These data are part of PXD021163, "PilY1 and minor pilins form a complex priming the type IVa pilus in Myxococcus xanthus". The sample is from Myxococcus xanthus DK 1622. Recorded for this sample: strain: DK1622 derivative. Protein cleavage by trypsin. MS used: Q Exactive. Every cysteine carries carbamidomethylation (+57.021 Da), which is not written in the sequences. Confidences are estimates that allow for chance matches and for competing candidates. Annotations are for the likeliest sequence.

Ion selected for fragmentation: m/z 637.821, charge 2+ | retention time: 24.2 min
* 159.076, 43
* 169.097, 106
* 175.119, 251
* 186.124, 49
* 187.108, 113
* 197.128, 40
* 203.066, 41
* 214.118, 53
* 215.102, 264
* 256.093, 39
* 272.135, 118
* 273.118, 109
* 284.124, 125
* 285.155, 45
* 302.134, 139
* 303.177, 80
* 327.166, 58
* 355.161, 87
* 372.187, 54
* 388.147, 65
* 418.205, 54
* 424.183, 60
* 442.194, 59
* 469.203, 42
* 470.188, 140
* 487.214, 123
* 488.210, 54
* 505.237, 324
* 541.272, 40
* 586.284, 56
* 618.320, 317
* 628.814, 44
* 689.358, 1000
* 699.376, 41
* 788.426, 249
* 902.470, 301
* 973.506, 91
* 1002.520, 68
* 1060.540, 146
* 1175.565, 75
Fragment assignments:
* 175.119 = y(1)
* 418.205 = y(3)
* 505.237 = y(4)
* 618.320 = y(5)
* 689.358 = y(6)
* 788.426 = y(7)
* 902.470 = y(8)
* 973.506 = y(9)
* 1060.540 = y(10)
* 1175.565 = y(11)
* 215.102 = b(2)
* 302.134 = b(3)
* 487.214 = b(5)
* 586.284 = b(6)
* 272.135 = y(2)-H2O
* 273.118 = y(2)-NH3
* 488.210 = y(4)-NH3
* 284.124 = b(3)-H2O
* 355.161 = b(4)-H2O
* 469.203 = b(5)-H2O
* 470.188 = b(5)-NH3
* 187.108 = a(2)
* 628.814 = precursor-H2O²⁺
* 159.076 = internal SA
* 186.124 = internal NV-CO
* 203.066 = internal DS
* 214.118 = internal NV
* 285.155 = internal ANV
* 372.187 = internal SANV
* 388.147 = internal DSAN
Peptide: VDSANVALSQDR
Est. probability: 0.99
Mods: none | Calculated mass: 1273.6262 Da | Matched intensity: 89% | From protein: Peptidase, M3 (Thimet oligopeptidase) family (MXAN_7104, Q1CWK6) | Protein positions: 88-99 | Neutral mass: 1273.627 Da